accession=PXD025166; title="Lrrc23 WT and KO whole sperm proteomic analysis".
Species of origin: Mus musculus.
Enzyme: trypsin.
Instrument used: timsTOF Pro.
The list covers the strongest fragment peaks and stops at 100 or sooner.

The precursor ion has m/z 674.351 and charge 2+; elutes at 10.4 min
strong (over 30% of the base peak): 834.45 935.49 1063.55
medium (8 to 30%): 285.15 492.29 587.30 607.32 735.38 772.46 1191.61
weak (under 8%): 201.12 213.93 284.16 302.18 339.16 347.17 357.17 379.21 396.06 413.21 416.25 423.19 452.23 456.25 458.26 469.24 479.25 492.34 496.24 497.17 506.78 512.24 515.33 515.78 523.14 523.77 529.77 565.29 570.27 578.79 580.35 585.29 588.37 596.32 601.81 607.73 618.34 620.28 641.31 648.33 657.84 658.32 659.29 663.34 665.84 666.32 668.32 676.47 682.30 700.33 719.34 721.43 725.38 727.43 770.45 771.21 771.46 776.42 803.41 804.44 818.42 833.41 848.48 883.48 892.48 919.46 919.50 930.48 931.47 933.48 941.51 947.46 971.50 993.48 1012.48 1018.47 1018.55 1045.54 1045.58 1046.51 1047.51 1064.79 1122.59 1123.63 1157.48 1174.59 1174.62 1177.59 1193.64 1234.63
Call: [+57.0215]-VQQTVQDLFGR, probability 80%
Precursor neutral mass: 1346.687 Da
What each peak is: 201.12 internal TV; 285.15 b2; 379.21 y3; 413.21 b3; 456.25 internal VQDL; 492.29 y4; 523.77 y9-NH3^2+; 587.30 y10-H2O^2+; 607.32 y5; 665.84 parent-NH3^2+; 735.38 y6; 834.45 y7; 935.49 y8; 1045.54 y9-H2O; 1046.51 y9-NH3; 1047.51 y9-NH3 isotope; 1063.55 y9; 1174.59 y10-NH3; 1191.61 y10